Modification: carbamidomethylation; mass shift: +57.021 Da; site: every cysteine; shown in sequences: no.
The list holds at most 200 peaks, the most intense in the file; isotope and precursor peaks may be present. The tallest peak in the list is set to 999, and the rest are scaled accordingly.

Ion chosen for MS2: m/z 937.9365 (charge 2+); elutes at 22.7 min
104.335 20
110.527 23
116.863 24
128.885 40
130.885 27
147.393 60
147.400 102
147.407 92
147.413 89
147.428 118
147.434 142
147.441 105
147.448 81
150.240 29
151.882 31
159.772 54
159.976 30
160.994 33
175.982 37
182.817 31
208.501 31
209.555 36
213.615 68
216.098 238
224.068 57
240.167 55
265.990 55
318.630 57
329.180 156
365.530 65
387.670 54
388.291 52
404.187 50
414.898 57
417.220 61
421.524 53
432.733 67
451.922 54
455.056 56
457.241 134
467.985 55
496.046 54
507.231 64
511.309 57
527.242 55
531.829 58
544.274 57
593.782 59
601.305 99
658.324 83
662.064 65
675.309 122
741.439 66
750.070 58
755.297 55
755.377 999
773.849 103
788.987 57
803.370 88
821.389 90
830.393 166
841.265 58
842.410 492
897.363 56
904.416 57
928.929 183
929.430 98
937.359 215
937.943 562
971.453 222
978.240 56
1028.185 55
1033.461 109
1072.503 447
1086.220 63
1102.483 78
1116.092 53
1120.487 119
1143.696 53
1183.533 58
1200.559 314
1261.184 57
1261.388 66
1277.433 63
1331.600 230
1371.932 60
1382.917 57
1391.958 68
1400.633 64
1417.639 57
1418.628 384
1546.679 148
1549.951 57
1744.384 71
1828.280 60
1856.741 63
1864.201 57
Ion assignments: 417.220 y4; 601.305 y6; 658.324 y7; 755.377 y8; 842.410 y9; 971.453 y10; 1072.503 y11; 1200.559 y12; 1331.600 y13; 1418.628 y14; 1546.679 y15; 773.849 y15++; 830.393 y16++; 216.098 b2; 329.180 b3; 457.241 b4; 544.274 b5; 675.309 b6; 803.370 b7; 904.416 b8; 1033.461 b9; 1120.487 b10; 1183.533 y12-NH3; 1400.633 y14-H2O; 821.389 y16-H2O++; 527.242 b5-NH3; 1102.483 b10-H2O; 928.929 p-H2O++; 929.430 p-H2O++ 13C
Call: SQLQSMQTESPGPSGNAR
Estimated confidence: 0.99
Calculated mass: 1873.8588 Da | Error: -0.2 ppm | Explained intensity: 54% | Bonds covered: 12 of 17

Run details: Sample conditions: run type: standard. Which fragmentation method? HCD. Origin: chemical peptide synthesis.